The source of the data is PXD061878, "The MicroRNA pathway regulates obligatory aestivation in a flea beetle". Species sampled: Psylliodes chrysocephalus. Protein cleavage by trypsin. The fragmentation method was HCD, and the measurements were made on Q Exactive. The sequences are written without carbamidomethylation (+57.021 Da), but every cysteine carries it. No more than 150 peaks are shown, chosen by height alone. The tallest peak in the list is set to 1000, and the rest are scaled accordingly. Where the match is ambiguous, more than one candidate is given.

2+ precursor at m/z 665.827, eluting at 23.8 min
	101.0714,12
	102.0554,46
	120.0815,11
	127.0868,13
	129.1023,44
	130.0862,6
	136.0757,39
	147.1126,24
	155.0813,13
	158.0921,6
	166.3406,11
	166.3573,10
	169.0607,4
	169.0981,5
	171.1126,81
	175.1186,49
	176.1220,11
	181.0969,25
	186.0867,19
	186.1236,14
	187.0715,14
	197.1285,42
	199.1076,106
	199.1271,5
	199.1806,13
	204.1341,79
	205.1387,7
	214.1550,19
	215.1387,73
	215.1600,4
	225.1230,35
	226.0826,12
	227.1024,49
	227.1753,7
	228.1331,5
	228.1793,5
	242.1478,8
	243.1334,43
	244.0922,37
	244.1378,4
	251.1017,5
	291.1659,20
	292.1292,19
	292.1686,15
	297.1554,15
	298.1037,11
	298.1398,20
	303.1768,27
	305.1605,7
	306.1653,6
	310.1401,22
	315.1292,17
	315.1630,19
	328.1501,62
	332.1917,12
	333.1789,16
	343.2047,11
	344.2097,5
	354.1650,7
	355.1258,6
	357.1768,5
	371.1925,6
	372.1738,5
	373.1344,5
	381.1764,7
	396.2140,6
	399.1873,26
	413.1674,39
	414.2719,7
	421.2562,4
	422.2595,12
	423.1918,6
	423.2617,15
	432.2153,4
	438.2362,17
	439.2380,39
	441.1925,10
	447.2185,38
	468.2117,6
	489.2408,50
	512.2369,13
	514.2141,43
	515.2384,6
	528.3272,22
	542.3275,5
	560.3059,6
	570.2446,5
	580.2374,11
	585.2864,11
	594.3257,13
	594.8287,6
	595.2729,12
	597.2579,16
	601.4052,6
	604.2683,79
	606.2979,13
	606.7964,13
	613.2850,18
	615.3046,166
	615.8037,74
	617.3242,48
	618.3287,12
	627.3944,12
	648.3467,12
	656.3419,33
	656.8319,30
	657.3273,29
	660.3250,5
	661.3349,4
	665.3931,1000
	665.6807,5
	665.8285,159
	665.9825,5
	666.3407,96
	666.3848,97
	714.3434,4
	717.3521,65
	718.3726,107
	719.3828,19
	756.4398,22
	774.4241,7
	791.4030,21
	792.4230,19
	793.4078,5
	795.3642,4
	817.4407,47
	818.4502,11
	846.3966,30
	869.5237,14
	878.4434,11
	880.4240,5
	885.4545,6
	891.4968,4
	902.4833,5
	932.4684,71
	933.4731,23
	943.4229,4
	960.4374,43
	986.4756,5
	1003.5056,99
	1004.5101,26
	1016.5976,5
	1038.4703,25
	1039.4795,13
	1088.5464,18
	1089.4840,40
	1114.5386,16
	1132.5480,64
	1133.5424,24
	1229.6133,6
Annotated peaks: 147.1126: y1, 204.1341: y2, 333.1789: y3, 447.2185: y4, 560.3059: y5, 617.3242: y6, 718.3726: y7, 817.4407: y8, 932.4684: y9, 1003.5056: y10, 1132.5480: y11, 615.3046: y12++, 199.1076: b2, 328.1501: b3, 399.1873: b4, 514.2141: b5, 613.2850: b6, 129.1023: y1-H2O, 130.0862: y1-NH3, 186.1236: y2-H2O, 315.1630: y3-H2O, 986.4756: y10-NH3, 1114.5386: y11-H2O, 606.2979: y12-H2O++, 181.0969: b2-H2O, 310.1401: b3-H2O, 381.1764: b4-H2O, 595.2729: b6-H2O, 171.1126: a2, 371.1925: a4, 585.2864: a6, 665.8285: prec++, 187.0715: internal AD, 226.0826: internal NE-H2O, 227.1024: internal PE, 228.1331: internal LN, 244.0922: internal NE, 298.1398: internal PEA, 357.1768: internal LNE, 413.1674: internal PEAD, 512.2369: internal PEADV, 102.0554: imm E, 205.1387: y2 isotope, 606.7964: y12-H2O++ isotope, 615.8037: y12++ isotope, 618.3287: y6 isotope, 818.4502: y8 isotope, 933.4731: y9 isotope, 1004.5101: y10 isotope, 1133.5424: y11 isotope
Candidates, best first:
1. TPEADVTGLNEGK | 99%
PTMs: none
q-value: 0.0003
Neutral mass: 1329.639 Da
Order not fixed by the main ion series: none